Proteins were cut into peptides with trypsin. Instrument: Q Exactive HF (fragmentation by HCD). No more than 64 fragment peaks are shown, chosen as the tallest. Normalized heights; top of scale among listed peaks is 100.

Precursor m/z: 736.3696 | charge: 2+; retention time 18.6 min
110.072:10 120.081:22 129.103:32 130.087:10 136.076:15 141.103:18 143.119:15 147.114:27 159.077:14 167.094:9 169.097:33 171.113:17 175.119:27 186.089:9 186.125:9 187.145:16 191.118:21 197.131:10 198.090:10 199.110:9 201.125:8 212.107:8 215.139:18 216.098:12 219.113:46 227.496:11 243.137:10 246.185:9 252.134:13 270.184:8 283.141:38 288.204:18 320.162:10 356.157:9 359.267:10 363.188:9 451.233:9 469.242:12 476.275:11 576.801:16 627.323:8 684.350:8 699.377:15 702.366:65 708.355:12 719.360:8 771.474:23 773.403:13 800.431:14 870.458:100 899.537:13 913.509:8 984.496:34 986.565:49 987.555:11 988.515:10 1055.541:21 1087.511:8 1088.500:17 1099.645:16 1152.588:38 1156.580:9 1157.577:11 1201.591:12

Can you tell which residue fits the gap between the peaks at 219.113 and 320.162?
Delta = 101.049; match: threonine (T) (residue mass 101.048).

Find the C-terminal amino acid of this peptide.
Lysine [K].

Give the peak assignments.
y1 (147.114); y3 (363.188); y4 (476.275); y6 (702.366); y7 (773.403); y8 (870.458); y9 (984.496); y10 (1055.541); y11 (1152.588); y11++ (576.801); y12++ (627.323); b2 (219.113); b3 (320.162); y1-H2O (129.103); y1-NH3 (130.087); y6-H2O (684.350); a2 (191.118); internal PA-CO (141.103); internal PA (169.097); internal TP-CO (171.113); internal AN (186.089); internal TP (199.110); internal LS (201.125); internal PAN (283.141); internal PANPA (451.233); imm(F) (120.081)

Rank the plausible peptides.
FATPANPAPELSEK, probability 90%